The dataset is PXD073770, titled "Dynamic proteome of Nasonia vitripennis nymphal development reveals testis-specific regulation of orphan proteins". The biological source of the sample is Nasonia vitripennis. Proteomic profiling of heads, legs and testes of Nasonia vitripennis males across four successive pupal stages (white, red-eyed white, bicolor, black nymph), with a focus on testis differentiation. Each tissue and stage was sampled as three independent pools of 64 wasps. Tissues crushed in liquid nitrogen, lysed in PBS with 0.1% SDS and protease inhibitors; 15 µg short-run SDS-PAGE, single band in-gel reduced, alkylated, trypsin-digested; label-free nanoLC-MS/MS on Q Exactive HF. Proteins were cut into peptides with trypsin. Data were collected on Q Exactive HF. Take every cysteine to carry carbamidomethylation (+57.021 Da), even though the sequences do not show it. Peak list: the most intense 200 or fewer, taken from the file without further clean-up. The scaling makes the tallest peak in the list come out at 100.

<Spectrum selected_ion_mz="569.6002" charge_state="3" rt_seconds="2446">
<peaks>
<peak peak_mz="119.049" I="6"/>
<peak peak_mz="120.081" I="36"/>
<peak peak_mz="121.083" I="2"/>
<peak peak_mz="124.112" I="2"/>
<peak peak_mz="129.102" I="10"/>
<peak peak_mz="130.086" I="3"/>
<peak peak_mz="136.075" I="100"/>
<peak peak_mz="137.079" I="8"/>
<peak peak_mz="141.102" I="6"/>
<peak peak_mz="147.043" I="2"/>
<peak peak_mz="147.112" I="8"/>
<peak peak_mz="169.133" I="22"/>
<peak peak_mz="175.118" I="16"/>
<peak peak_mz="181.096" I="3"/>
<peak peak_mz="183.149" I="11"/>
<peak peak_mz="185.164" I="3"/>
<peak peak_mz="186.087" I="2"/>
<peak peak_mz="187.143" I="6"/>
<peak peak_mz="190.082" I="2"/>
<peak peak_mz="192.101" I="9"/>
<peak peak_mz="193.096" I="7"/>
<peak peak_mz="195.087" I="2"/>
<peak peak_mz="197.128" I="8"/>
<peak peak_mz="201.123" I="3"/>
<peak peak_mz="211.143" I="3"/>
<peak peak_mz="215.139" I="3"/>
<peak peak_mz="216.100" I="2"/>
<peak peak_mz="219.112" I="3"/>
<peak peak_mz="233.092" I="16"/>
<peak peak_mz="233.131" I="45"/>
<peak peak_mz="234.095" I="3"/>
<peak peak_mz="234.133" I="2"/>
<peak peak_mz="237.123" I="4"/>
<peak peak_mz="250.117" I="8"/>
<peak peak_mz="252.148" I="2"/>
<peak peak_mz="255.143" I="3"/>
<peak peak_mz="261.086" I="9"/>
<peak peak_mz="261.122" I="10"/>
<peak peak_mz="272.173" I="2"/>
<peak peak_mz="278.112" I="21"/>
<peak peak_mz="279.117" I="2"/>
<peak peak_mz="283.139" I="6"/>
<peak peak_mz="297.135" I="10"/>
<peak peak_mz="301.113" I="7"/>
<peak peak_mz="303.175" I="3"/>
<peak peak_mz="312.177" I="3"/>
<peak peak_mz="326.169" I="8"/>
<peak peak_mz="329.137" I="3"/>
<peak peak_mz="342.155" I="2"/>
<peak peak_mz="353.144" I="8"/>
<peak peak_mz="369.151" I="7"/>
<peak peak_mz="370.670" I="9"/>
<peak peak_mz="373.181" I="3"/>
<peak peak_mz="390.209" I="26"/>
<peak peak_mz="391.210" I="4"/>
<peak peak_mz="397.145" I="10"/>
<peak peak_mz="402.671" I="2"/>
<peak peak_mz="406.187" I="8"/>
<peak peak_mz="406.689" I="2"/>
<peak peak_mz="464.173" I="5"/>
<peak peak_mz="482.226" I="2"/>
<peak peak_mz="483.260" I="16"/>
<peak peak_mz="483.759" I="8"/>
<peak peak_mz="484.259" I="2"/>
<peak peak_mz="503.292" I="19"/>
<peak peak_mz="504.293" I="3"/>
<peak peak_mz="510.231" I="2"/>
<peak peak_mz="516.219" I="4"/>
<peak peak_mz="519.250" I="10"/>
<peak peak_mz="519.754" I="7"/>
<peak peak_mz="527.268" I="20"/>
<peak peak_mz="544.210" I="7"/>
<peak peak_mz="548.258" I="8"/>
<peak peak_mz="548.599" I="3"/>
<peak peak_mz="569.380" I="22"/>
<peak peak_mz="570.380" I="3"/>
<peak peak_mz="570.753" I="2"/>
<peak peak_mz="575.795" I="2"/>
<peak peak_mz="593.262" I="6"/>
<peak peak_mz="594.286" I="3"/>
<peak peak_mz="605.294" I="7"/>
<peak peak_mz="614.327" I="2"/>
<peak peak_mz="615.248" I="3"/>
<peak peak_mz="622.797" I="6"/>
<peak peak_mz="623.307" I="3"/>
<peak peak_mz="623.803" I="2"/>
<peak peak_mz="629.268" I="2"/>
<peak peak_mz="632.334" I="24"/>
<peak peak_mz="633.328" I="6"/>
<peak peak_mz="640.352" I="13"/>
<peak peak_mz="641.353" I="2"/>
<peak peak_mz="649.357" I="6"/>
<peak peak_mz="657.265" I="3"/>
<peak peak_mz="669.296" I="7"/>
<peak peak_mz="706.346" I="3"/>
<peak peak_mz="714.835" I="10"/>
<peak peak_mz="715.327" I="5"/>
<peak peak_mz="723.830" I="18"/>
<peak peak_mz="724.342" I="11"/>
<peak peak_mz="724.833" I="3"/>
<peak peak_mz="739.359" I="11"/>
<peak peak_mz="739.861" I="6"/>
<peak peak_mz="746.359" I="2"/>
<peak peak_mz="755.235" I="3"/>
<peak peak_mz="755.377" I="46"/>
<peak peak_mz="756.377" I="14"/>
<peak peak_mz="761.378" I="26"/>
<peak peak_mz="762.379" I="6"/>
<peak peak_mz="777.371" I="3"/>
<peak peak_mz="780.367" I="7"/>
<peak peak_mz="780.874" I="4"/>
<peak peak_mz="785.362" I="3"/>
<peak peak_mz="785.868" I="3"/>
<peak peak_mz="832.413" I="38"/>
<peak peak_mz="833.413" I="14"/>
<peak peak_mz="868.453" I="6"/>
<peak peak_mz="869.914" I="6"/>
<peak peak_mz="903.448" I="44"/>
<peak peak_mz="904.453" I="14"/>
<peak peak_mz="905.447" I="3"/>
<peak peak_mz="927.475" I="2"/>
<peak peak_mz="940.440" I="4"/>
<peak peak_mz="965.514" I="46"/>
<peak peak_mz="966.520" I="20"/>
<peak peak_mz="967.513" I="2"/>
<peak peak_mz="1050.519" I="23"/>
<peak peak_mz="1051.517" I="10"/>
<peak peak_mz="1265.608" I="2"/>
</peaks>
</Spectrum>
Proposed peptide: M(+15.99)LSDGHFAAEEISQR 99%
Molecular formula: C71H111N21O26S
Theoretical neutral mass: 1705.7730 Da
Error: +3.4 ppm
Intensity explained: 39%
Neutral mass: 1705.779 Da
Order not shown by the fragments: S3-D4
Peak labels:
175.118,y1
303.175,y2
390.209,y3
503.292,y4
252.148,y4++
632.334,y5
761.378,y6
832.413,y7
903.448,y8
1050.519,y9
594.286,y10++
622.797,y11++
723.830,y13++
780.367,y14++
261.122,b2
657.265,b6
329.137,b6++
402.671,b7++
373.181,y3-NH3
614.327,y5-H2O
714.835,y13-H2O++
715.327,y13-NH3++
197.128,b2-CH4SO
593.262,b6-CH4SO
233.131,a2
629.268,a6
342.155,internal GHF
397.145,internal SDGH
120.081,Imm-F
121.083,Imm-F 13C
234.133,a2 13C
391.210,y3 13C
504.293,y4 13C
762.379,y6 13C
780.874,y14++ 13C
833.413,y7 13C
904.453,y8 13C
1051.517,y9 13C